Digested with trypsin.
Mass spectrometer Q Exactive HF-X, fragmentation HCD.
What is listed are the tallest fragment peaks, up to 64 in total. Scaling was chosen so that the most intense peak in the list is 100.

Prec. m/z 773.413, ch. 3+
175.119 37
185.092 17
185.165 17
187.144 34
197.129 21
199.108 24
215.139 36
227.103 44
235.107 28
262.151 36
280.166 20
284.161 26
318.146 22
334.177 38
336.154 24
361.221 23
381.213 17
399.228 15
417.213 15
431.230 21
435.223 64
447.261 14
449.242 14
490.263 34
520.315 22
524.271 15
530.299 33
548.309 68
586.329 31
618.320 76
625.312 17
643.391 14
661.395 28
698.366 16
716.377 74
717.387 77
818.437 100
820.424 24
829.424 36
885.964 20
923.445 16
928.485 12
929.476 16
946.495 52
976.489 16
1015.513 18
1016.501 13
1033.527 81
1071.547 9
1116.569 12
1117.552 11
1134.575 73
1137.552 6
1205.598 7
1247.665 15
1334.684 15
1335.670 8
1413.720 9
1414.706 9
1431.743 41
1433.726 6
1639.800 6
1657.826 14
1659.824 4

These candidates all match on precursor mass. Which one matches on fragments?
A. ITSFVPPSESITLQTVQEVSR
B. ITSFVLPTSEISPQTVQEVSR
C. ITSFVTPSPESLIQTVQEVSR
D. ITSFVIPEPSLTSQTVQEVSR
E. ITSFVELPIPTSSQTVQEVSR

ITSFVIPEPSLTSQTVQEVSR, option D. Matched b and y ions: 13 for A, 15 for B, 13 for C, 21 for D and 15 for E.

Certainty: 99%
Peak identities: 175.119 y1 +R | 262.151 y2 +S | 361.221 y3 +V | 490.263 y4 +E | 618.320 y5 +Q | 717.387 y6 +V | 818.437 y7 +T | 946.495 y8 +Q | 1033.527 y9 +S | 1134.575 y10 +T | 1247.665 y11 +L | 1334.684 y12 +S | 1431.743 y13 +P | 716.377 y13++ | 1657.826 y15 +PE | 829.424 y15++ | 885.964 y16++ +I | 215.139 b2 +IT | 449.242 b4 +SF | 548.309 b5 +V | 661.395 b6 +I | 928.485 y8-H2O | 929.476 y8-NH3 | 1015.513 y9-H2O | 1016.501 y9-NH3 | 1116.569 y10-H2O | 1117.552 y10-NH3 | 1413.720 y13-H2O | 1414.706 y13-NH3 | 820.424 y15-H2O++ | 197.129 b2-H2O | 284.161 b3-H2O | 431.230 b4-H2O | 530.299 b5-H2O | 187.144 a2 | 520.315 a5 | 185.092 int(PS) | 199.108 int(PE-CO) | 227.103 int(PE) | 235.107 int(SF) | 318.146 int(TSF-H2O) | 334.177 int(SFV) | 336.154 int(TSF) | 435.223 int(TSFV) | 447.261 int(SFVI) | 524.271 int(PEPSL)